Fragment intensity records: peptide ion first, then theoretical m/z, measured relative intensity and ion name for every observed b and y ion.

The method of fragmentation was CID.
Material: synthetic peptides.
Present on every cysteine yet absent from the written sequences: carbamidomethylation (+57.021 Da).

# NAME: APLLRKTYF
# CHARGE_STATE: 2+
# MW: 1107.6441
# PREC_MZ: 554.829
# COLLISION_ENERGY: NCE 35
Ion m/z, rel_int, label
166.086, 3.6, y(1)
169.097, 2.5, b(2)
276.187, 0.2, b(5)^2+
279.650, 0.1, y(4)^2+
282.181, 4.3, b(3)
329.150, 13.6, y(2)
340.234, 1.3, b(6)^2+
390.758, 5.8, b(7)^2+
395.265, 3.1, b(4)
414.242, 3.1, y(6)^2+
430.197, 1.1, y(3)
470.784, 9.8, y(7)^2+
472.290, 100.0, b(8)^2+
519.311, 72.9, y(8)^2+
551.366, 0.1, b(5)
558.292, 0.3, y(4)
679.461, 21.3, b(6)
714.393, 9.1, y(5)
780.509, 14.6, b(7)
827.477, 15.2, y(6)
940.561, 14.4, y(7)
943.572, 7.5, b(8)
1037.614, 1.7, y(8)
//

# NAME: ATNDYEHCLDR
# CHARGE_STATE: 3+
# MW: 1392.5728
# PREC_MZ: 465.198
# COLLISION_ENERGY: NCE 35
Ion m/z, rel_int, label
173.092, 9.3, b(2)
175.119, 2.0, y(1)
202.119, 0.2, y(3)^2+
282.134, 0.4, y(4)^2+
287.135, 0.2, b(3)
290.146, 0.6, y(2)
350.663, 3.1, y(5)^2+
402.162, 3.5, b(4)
403.230, 0.8, y(3)
415.185, 6.5, y(6)^2+
416.167, 1.8, b(7)^2+
496.716, 11.0, y(7)^2+
554.230, 12.9, y(8)^2+
563.261, 1.8, y(4)
565.225, 1.4, b(5)
610.238, 2.5, b(10)^2+
611.251, 100.0, y(9)^2+
661.775, 12.9, y(10)^2+
694.268, 0.3, b(6)
700.320, 0.8, y(5)
829.362, 0.9, y(6)
831.327, 1.3, b(7)
//

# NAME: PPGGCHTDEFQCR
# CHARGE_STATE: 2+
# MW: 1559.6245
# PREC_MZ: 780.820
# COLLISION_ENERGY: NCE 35
Ion m/z, rel_int, label
252.134, 1.6, b(3)
303.626, 1.0, b(6)^2+
309.156, 2.4, b(4)
335.150, 2.3, y(2)
354.150, 4.7, b(7)^2+
411.664, 4.0, b(8)^2+
463.208, 5.5, y(3)
469.186, 7.2, b(5)
476.185, 0.9, b(9)^2+
478.201, 1.5, y(7)^2+
546.730, 3.0, y(8)^2+
606.245, 7.9, b(6)
610.277, 21.0, y(4)
626.745, 15.1, y(9)^2+
655.256, 4.6, y(10)^2+
683.767, 46.7, y(11)^2+
693.764, 19.2, b(12)^2+
707.293, 6.8, b(7)
732.293, 100.0, y(12)^2+
739.319, 65.2, y(5)
822.320, 36.4, b(8)
854.346, 15.8, y(6)
951.362, 6.5, b(9)
955.394, 12.0, y(7)
1092.453, 9.9, y(8)
1098.431, 2.6, b(10)
1226.490, 3.9, b(11)
1252.483, 2.6, y(9)
1309.505, 4.1, y(10)
1366.526, 8.0, y(11)
1386.520, 5.1, b(12)
1463.579, 2.0, y(12)
//

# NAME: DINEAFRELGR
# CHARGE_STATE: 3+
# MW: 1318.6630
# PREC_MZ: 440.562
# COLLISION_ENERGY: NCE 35
Ion m/z, rel_int, label
173.116, 0.1, y(3)^2+
175.119, 0.2, y(1)
229.118, 6.9, b(2)
232.140, 0.9, y(2)
237.637, 0.1, y(4)^2+
315.688, 1.3, y(5)^2+
343.161, 1.0, b(3)
345.224, 0.8, y(3)
389.222, 3.0, y(6)^2+
423.709, 0.8, b(7)^2+
424.741, 3.9, y(7)^2+
472.204, 0.8, b(4)
474.267, 1.0, y(4)
488.230, 0.6, b(8)^2+
489.262, 4.0, y(8)^2+
543.241, 0.5, b(5)
544.772, 0.8, b(9)^2+
546.283, 100.0, y(9)^2+
573.283, 0.1, b(10)^2+
602.825, 0.4, y(10)^2+
630.368, 0.1, y(5)
690.309, 0.2, b(6)
777.437, 0.1, y(6)
846.410, 0.1, b(7)
975.453, 0.1, b(8)
1088.537, 0.1, b(9)
//

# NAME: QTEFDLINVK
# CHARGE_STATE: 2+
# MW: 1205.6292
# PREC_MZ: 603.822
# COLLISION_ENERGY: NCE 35
Ion m/z, rel_int, label
230.114, 7.0, b(2)
246.181, 10.0, y(2)
351.213, 0.4, y(6)^2+
359.156, 4.0, b(3)
360.224, 79.2, y(3)
424.747, 4.4, y(7)^2+
473.308, 77.1, y(4)
489.269, 29.4, y(8)^2+
506.225, 3.1, b(4)
539.793, 2.1, y(9)^2+
586.392, 100.0, y(5)
621.251, 4.9, b(5)
701.419, 81.5, y(6)
734.336, 2.7, b(6)
847.420, 4.9, b(7)
848.488, 52.0, y(7)
961.463, 2.1, b(8)
977.530, 27.1, y(8)
1060.531, 4.9, b(9)
1078.578, 2.7, y(9)
//

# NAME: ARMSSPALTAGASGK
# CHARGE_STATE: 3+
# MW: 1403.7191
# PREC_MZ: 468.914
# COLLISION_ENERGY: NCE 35
Ion m/z, rel_int, label
146.087, 0.4, y(3)^2+
147.113, 1.2, y(1)
180.097, 0.1, b(3)^2+
181.605, 0.5, y(4)^2+
204.134, 2.6, y(2)
210.116, 0.1, y(5)^2+
228.146, 0.8, b(2)
245.635, 1.1, y(6)^2+
267.129, 2.6, b(5)^2+
291.166, 6.2, y(3)
296.158, 16.1, y(7)^2+
315.655, 9.1, b(6)^2+
351.174, 16.9, b(7)^2+
352.701, 18.7, y(8)^2+
359.186, 3.0, b(3)
362.203, 6.9, y(4)
407.716, 64.9, b(8)^2+
419.225, 100.0, y(5)
436.745, 11.9, y(10)^2+
446.218, 2.8, b(4)
458.239, 60.0, b(9)^2+
490.262, 42.5, y(6)
493.758, 72.7, b(10)^2+
522.269, 10.6, b(11)^2+
533.250, 4.9, b(5)
557.787, 10.6, b(12)^2+
591.310, 55.9, y(7)
601.303, 13.0, b(13)^2+
629.814, 3.6, b(14)^2+
630.303, 3.6, b(6)
667.348, 2.8, y(14)^2+
701.340, 17.1, b(7)
704.394, 9.3, y(8)
775.431, 2.0, y(9)
814.424, 10.2, b(8)
872.484, 0.3, y(10)
915.472, 0.4, b(9)
//

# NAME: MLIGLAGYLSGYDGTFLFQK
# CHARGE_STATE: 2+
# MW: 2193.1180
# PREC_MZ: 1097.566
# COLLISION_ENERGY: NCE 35
Ion m/z, rel_int, label
358.216, 3.3, b(3)
415.237, 5.9, b(4)
422.240, 33.9, y(3)
528.321, 1.8, b(5)
535.324, 11.2, y(4)
599.359, 12.6, b(6)
631.806, 4.8, y(11)^2+
656.380, 22.0, b(7)
682.392, 15.7, y(5)
783.440, 6.2, y(6)
798.391, 20.1, y(14)^2+
819.443, 24.2, b(8)
840.461, 29.2, y(7)
932.527, 48.2, b(9)
955.488, 35.2, y(8)
1019.559, 42.1, b(10)
1076.581, 51.1, b(11)
1175.573, 86.2, y(10)
1239.644, 23.9, b(12)
1262.605, 100.0, y(11)
1354.671, 21.7, b(13)
1375.689, 40.8, y(12)
1411.693, 1.6, b(14)
1512.740, 14.2, b(15)
1538.753, 9.2, y(13)
1595.774, 58.0, y(14)
1666.811, 41.7, y(15)
1772.893, 23.1, b(17)
1779.895, 5.9, y(16)
1836.917, 3.4, y(17)
1919.961, 8.3, b(18)
//

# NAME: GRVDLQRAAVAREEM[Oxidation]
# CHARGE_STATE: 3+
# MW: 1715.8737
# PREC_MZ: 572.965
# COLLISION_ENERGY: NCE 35
Ion m/z, rel_int, label
166.053, 1.3, y(1)
214.130, 4.5, b(2)
271.158, 0.8, b(5)^2+
295.096, 0.6, y(2)
313.198, 1.9, b(3)
326.142, 0.6, y(5)^2+
335.188, 0.9, b(6)^2+
375.676, 0.9, y(6)^2+
411.195, 2.3, y(7)^2+
413.238, 12.0, b(7)^2+
424.138, 0.9, y(3)
428.225, 73.3, b(4)
446.713, 2.6, y(8)^2+
448.757, 4.1, b(8)^2+
533.809, 4.8, b(10)^2+
541.309, 10.2, b(5)
580.240, 2.6, y(4)
588.793, 2.4, y(10)^2+
645.335, 100.0, y(11)^2+
651.277, 8.2, y(5)
669.368, 5.3, b(6)
711.900, 1.8, b(13)^2+
750.345, 6.7, y(6)
752.383, 26.1, y(13)^2+
776.421, 9.8, b(14)^2+
821.382, 5.6, y(7)
825.469, 0.5, b(7)
830.433, 1.6, y(14)^2+
892.419, 7.2, y(8)
896.506, 0.2, b(8)
967.543, 0.4, b(9)
1066.612, 0.1, b(10)
1137.649, 0.1, b(11)
//

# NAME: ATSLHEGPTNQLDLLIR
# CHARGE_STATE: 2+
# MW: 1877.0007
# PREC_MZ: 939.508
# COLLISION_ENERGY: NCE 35
Ion m/z, rel_int, label
288.203, 2.5, y(2)
373.208, 0.6, b(4)
397.196, 0.4, b(8)^2+
401.287, 8.1, y(3)
510.267, 17.3, b(5)
514.371, 44.5, y(4)
543.319, 0.8, y(9)^2+
591.846, 1.5, y(10)^2+
620.356, 1.6, y(11)^2+
625.312, 1.2, b(12)^2+
629.398, 10.5, y(5)
639.310, 41.1, b(6)
682.826, 1.2, b(13)^2+
684.878, 2.4, y(12)^2+
696.331, 21.3, b(7)
739.368, 10.3, b(14)^2+
742.482, 7.6, y(6)
753.407, 53.4, y(13)^2+
793.384, 7.0, b(8)
795.910, 0.9, b(15)^2+
809.949, 13.3, y(14)^2+
852.452, 2.6, b(16)^2+
853.465, 14.5, y(15)^2+
870.541, 10.9, y(7)
894.432, 13.6, b(9)
903.989, 8.9, y(16)^2+
984.584, 6.1, y(8)
1008.474, 5.2, b(10)
1085.631, 4.0, y(9)
1136.533, 6.0, b(11)
1182.684, 37.5, y(10)
1239.706, 100.0, y(11)
1249.617, 12.4, b(12)
1364.644, 26.9, b(13)
1368.748, 41.7, y(12)
1477.728, 6.0, b(14)
1505.807, 12.2, y(13)
1590.812, 4.7, b(15)
1618.891, 1.0, y(14)
1703.896, 9.7, b(16)
1705.923, 3.1, y(15)
//

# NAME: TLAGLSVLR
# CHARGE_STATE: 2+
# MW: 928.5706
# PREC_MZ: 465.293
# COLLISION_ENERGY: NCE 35
Ion m/z, rel_int, label
175.119, 2.7, y(1)
215.139, 34.6, b(2)
286.176, 10.3, b(3)
288.203, 3.3, y(2)
294.197, 0.5, y(5)^2+
322.708, 0.1, y(6)^2+
343.198, 2.8, b(4)
358.227, 3.6, y(7)^2+
387.271, 5.1, y(3)
414.769, 2.0, y(8)^2+
456.282, 25.3, b(5)
474.303, 28.7, y(4)
543.314, 2.6, b(6)
587.388, 5.7, y(5)
642.382, 1.0, b(7)
644.409, 26.0, y(6)
715.446, 100.0, y(7)
755.466, 2.0, b(8)
828.530, 0.2, y(8)
//